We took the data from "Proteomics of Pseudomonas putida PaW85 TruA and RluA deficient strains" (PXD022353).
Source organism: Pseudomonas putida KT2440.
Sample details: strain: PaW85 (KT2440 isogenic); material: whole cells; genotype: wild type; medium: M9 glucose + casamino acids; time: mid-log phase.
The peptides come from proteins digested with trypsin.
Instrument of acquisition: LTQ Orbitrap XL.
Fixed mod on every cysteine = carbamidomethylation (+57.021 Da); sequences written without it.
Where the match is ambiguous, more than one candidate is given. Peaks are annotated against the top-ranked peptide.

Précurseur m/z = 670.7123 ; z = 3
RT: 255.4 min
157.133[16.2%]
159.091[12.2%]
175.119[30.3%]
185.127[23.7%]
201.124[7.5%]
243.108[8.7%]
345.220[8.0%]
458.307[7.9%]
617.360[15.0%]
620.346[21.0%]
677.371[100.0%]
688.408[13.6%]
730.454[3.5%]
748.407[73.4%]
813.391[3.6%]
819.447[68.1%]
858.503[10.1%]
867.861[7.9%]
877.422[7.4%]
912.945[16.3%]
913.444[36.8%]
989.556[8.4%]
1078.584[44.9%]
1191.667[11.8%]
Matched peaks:
ion	m/z
int LA-CO	157.133
y1	175.119
int LA	185.127
y3	345.220
b5	617.360
y5	620.346
y6	677.371
b6	730.454
y7	748.407
y8	819.447
b7	858.503
y10	989.556
b9	1078.584
b10	1191.667
Top hit: KLDLFIQYGLAAGFQAVR [99%]
Mods: none; Chemical formula: C95H148N24O24; Calculated mass: 2009.1098 Da; Bond coverage: 11 of 17; Precursor neutral mass: 2009.115 Da; Stretches of unproven order: K1-F5, F14-Q15, A16-V17